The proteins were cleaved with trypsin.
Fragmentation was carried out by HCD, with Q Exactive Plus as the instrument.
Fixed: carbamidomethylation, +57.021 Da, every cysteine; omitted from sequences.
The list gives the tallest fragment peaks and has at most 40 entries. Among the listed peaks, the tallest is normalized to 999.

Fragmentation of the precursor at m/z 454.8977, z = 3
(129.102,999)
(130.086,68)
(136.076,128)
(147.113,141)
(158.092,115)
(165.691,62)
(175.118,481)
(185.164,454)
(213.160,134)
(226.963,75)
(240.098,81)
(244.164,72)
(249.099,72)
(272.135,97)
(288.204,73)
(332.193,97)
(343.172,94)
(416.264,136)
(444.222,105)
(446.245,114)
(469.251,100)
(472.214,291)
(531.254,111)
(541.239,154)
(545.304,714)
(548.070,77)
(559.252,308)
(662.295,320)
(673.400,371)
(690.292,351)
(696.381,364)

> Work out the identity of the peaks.
y1 = 175.118; y2 = 288.204; y3 = 416.264; y4 = 545.304; y5 = 673.400; y7++ = 446.245; b2 = 272.135; b3 = 343.172; b4 = 472.214; b5 = 559.252; b6 = 690.292; y1-NH3 = 158.092; b5-H2O = 541.239; a4 = 444.222; a5 = 531.254; a6 = 662.295

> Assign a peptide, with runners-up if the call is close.
RDAESMKEQIR - almost certain, 99%

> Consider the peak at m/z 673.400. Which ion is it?
At m/z 673.400: y5, corresponding to the last 5 residues (KEQIR), charge 1+.